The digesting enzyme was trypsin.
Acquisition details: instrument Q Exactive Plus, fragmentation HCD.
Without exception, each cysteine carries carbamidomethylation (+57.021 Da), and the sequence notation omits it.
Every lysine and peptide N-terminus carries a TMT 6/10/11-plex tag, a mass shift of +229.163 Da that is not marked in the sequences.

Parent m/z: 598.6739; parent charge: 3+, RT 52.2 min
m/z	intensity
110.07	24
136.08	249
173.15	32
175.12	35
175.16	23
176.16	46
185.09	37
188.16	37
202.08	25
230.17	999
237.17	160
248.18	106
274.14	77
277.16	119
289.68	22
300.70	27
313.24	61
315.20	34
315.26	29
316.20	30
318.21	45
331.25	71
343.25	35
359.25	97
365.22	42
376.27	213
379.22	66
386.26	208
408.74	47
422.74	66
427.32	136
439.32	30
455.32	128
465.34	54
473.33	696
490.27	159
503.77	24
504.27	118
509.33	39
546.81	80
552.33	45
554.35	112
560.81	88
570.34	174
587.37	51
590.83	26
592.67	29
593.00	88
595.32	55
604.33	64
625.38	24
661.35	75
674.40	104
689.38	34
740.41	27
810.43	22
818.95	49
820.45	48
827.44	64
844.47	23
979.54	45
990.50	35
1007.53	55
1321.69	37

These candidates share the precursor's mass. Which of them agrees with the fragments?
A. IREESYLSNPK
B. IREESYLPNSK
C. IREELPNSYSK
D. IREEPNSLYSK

It's A: IREESYLSNPK. Matches (b and y ions) = 15 for A, 9 for B, 4 for C and 3 for D.

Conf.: 0.99
Annotation: 136.08 = imm. Y, 202.08 = internal SN, 230.17 = cleaved tag, 237.17 = y(2)²⁺, 315.26 = a(1), 343.25 = b(1), 359.25 = y(1)-NH3, 376.27 = y(1), 379.22 = b(4)²⁺, 422.74 = b(5)²⁺, 455.32 = y(2)-H2O, 473.33 = y(2), 504.27 = b(6)²⁺, 560.81 = b(7)²⁺, 570.34 = y(3)-NH3, 587.37 = y(3), 592.67 = p-H2O³⁺, 593.00 = p-NH3³⁺, 595.32 = b(8)-H2O²⁺, 604.33 = b(8)²⁺, 661.35 = b(9)²⁺, 674.40 = y(4), 740.41 = b(4)-NH3, 827.44 = b(5)-NH3, 844.47 = b(5), 979.54 = a(6), 990.50 = b(6)-NH3, 1007.53 = b(6), 1321.69 = b(9)